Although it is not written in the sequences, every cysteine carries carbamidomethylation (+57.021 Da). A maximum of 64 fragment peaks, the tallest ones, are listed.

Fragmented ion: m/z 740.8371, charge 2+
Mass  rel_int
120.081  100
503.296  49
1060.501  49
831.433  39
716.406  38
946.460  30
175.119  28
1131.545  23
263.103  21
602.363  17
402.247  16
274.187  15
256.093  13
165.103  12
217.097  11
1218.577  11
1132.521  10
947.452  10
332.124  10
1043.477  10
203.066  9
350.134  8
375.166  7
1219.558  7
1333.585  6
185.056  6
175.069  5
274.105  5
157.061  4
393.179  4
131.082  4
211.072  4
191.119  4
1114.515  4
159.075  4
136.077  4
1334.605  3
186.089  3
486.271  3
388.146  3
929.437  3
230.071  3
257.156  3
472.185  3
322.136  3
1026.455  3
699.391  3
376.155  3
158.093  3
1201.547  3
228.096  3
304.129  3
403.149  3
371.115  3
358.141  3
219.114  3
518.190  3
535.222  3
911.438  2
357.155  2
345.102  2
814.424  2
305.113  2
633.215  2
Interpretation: FN[+0.9840]SANDDNVTQVR
ID confidence: 0.99
Theoretical neutral mass: 1479.6590 Da | Cleavages seen: 12 of 12 | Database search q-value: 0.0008 | Protein match: Catalase (CAT, P00432) | Precursor neutral mass: 1479.660 Da | Residues whose order the peaks leave open: none
Matched peaks: y1 175.119, y2 274.187, y3 402.247, y4 503.296, y5 602.363, y6 716.406, y7 831.433, y8 946.460, y9 1060.501, y10 1131.545, y11 1218.577, y12 1333.585, b2 263.103, b3 350.134, b5 535.222, y1-NH3 158.093, y4-NH3 486.271, y8-NH3 929.437, y9-NH3 1043.477, y10-NH3 1114.515, y11-NH3 1201.547, b3-H2O 332.124, b5-NH3 518.190, b6-NH3 633.215, a3 322.136, N[+0.9840]S-H2O internal 185.056, AN internal 186.089, N[+0.9840]S internal 203.066, N[+0.9840]SA-H2O internal 256.093, N[+0.9840]SA internal 274.105, NDD internal 345.102, N[+0.9840]SAN internal 388.146, imm. F 120.081

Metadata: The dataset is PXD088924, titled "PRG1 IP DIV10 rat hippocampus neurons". Biological source: Rattus norvegicus. Conditions of this sample: material: primary hippocampal neurons, immunoprecipitate; time: 10 days in vitro. Digestion protease: trypsin. Tandem mass spectra were obtained on Q Exactive HF-X. These are deconvoluted peaks, so an ion of higher charge, the precursor included, can appear at its 1+ m/z.